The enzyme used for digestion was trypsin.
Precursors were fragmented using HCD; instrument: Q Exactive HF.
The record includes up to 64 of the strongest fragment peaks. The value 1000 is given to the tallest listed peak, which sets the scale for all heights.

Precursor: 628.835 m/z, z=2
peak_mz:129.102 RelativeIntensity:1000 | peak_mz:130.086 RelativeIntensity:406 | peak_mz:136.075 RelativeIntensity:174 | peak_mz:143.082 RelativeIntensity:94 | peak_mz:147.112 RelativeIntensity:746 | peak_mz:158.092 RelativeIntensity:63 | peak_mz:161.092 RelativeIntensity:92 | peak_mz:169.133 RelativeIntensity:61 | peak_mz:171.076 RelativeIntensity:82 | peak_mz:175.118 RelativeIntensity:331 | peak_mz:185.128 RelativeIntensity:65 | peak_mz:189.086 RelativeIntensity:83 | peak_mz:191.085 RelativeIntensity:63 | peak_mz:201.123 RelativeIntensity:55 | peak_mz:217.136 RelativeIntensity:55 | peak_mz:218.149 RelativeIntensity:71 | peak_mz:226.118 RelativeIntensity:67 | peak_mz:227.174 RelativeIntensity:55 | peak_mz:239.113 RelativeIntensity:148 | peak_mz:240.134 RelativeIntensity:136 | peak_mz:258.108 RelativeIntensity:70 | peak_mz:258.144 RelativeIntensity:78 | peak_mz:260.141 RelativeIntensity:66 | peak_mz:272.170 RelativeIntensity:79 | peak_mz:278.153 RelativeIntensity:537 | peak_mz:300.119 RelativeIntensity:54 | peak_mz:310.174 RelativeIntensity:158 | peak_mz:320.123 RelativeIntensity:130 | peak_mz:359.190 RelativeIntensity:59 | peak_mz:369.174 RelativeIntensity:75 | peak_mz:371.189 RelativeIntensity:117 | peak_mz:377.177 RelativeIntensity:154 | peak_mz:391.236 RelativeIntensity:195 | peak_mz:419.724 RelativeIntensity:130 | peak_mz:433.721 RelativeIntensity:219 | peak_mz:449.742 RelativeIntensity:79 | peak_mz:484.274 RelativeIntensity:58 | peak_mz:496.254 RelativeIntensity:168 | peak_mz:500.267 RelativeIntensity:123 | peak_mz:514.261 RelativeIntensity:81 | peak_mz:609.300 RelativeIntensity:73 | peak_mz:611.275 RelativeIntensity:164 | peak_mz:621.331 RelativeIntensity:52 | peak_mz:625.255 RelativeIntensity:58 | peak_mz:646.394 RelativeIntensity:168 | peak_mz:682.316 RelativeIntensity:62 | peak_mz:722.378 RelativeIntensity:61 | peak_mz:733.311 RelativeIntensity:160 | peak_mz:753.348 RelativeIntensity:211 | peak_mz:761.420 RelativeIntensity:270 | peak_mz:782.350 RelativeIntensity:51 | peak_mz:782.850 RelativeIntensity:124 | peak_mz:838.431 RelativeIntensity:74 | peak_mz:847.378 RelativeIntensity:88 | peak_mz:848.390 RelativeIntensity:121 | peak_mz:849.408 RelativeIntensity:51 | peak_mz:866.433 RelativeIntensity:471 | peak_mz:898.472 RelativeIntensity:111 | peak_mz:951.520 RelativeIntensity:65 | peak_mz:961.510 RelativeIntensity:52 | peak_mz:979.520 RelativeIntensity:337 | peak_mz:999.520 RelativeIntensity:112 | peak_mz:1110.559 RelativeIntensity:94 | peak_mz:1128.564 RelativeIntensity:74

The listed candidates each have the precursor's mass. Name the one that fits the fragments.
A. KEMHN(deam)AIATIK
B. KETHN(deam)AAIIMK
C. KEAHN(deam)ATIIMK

B, namely KETHN(deam)AAIIMK. b and y ions with a match: 6 for A, 21 for B and 13 for C.

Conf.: very high
Assigned peaks: {"y1": 147.112, "y2": 278.153, "y3": 391.236, "y6": 646.394, "y7": 761.420, "y8": 898.472, "y8++": 449.742, "y9": 999.520, "y9++": 500.267, "y10": 1128.564, "b2": 258.144, "b3": 359.190, "b4": 496.254, "b5": 611.275, "b6": 682.316, "b7": 753.348, "b7++": 377.177, "b8": 866.433, "b8++": 433.721, "b9": 979.520, "b10": 1110.559, "y1-H2O": 129.102, "y1-NH3": 130.086, "y2-H2O": 260.141, "b2-H2O": 240.134, "b8-NH3": 849.408, "b9-H2O": 961.510, "a9": 951.520, "int(AA)": 143.082, "int(AI)": 185.128, "int(II)": 227.174, "int(TH)": 239.113, "int(N(deam)AA)": 258.108, "int(N(deam)AAI)": 371.189}